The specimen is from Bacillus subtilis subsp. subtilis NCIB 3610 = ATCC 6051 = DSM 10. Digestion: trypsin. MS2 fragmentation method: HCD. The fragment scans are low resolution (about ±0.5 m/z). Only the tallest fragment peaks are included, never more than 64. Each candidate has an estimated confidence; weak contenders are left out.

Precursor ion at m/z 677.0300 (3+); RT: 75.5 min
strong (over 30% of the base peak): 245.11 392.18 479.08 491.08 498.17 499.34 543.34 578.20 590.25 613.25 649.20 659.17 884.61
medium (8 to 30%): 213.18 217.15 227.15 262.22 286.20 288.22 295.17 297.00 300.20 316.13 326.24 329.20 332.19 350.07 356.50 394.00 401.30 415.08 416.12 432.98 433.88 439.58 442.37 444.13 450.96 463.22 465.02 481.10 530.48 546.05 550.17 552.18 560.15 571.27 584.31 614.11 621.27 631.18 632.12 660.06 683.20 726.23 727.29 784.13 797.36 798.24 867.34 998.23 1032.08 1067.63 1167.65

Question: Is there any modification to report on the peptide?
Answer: No.

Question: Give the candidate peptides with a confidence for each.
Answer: PDILLMDEAFSALDPLIR [very high, 99%]

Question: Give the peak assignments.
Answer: 288.22 [y2] | 401.30 [y3] | 498.17 [y4] | 613.25 [y5] | 726.23 [y6] | 797.36 [y7] | 884.61 [y8] | 326.24 [b3] | 552.18 [b5] | 683.20 [b6] | 798.24 [b7] | 998.23 [b9] | 481.10 [y4-17] | 867.34 [y8-17] | 614.11 [y5 M+1] | 727.29 [y6 M+1]